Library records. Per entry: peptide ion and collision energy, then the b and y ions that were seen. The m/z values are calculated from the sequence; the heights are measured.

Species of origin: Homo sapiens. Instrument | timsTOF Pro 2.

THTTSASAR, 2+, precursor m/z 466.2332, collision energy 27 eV
239.1139 / 25 = b2
333.1881 / 9 = y3
340.1616 / 9 = b3
404.2252 / 8 = y4
441.2092 / 5 = b4
491.2572 / 22 = y5
528.2413 / 9 = b5
592.3049 / 49 = y6
686.3104 / 5 = b7
693.3526 / 100 = y7
830.4115 / 8 = y8

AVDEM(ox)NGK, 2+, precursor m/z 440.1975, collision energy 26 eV
204.1343 / 25 = y2
318.1772 / 19 = y3
465.2126 / 34 = y4
594.2552 / 9 = y5
709.2821 / 100 = y6

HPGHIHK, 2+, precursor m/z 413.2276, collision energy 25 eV
235.1190 / 37 = b2
284.1717 / 23 = y2
292.1404 / 27 = b3
397.2558 / 12 = y3
429.1993 / 31 = b4
534.3147 / 37 = y4
542.2834 / 45 = b5
591.3362 / 28 = y5
679.3423 / 21 = b6
688.3889 / 100 = y6

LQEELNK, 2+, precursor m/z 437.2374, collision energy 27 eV
242.1499 / 46 = b2
261.1557 / 32 = y2
371.1925 / 24 = b3
374.2398 / 20 = y3
500.2351 / 42 = b4
503.2824 / 37 = y4
613.3192 / 15 = b5
632.3250 / 100 = y5
760.3835 / 61 = y6

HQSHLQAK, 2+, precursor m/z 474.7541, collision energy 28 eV
266.1248 / 33 = b2
346.2085 / 76 = y3
353.1568 / 60 = b3
459.2926 / 14 = y4
490.2157 / 72 = b4
596.3515 / 42 = y5
603.2997 / 51 = b5
683.3835 / 100 = y6
731.3583 / 50 = b6
802.3954 / 22 = b7
811.4421 / 53 = y7

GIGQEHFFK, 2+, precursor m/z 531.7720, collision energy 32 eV
294.1812 / 19 = y2
356.1928 / 9 = b4
441.2496 / 33 = y3
485.2354 / 18 = b5
578.3085 / 22 = y4
707.3511 / 46 = y5
769.3628 / 21 = b7
835.4097 / 50 = y6
892.4312 / 100 = y7
916.4312 / 12 = b8

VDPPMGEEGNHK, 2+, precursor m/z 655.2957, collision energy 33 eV
215.1026 / 39 = b2
284.1717 / 88 = y2
312.1554 / 84 = b3
409.2082 / 61 = b4
455.2361 / 39 = y4
540.2487 / 71 = b5
584.2787 / 82 = y5
597.2701 / 38 = b6
770.3428 / 100 = y7
901.3832 / 18 = y8
998.4360 / 91 = y9
1095.4888 / 38 = y10

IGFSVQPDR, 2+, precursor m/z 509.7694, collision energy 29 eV
290.1459 / 27 = y2
387.1987 / 100 = y3
504.2816 / 28 = b5
515.2573 / 87 = y4
614.3256 / 53 = y5
701.3577 / 43 = y6
848.4261 / 27 = y7
905.4476 / 57 = y8

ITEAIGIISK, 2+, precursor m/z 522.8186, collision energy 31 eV
215.1390 / 13 = b2
234.1448 / 7 = y2
344.1816 / 17 = b3
347.2289 / 69 = y3
415.2187 / 44 = b4
460.3130 / 12 = y4
517.3344 / 100 = y5
585.3243 / 26 = b6
630.4185 / 34 = y6
698.4083 / 17 = b7
701.4556 / 24 = y7
830.4982 / 45 = y8
931.5459 / 38 = y9

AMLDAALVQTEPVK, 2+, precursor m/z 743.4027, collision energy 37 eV
203.0849 / 19 = b2
316.1689 / 66 = b3
343.2340 / 40 = y3
431.1959 / 31 = b4
472.2766 / 16 = y4
502.2330 / 20 = b5
573.2701 / 38 = b6
573.3243 / 20 = y5
686.3542 / 23 = b7
701.3828 / 100 = y6
785.4226 / 10 = b8
800.4512 / 52 = y7
913.5353 / 25 = y8
984.5724 / 24 = y9
1055.6095 / 18 = y10
1170.6365 / 20 = y11
1283.7206 / 19 = y12

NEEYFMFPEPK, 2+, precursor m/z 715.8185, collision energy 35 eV
244.0928 / 55 = b2
244.1656 / 38 = y2
373.1354 / 52 = b3
470.2609 / 72 = y4
536.1987 / 36 = b4
617.3293 / 66 = y5
683.2672 / 72 = b5
748.3698 / 100 = y6
895.4382 / 16 = y7
1058.5016 / 36 = y8
1187.5442 / 16 = y9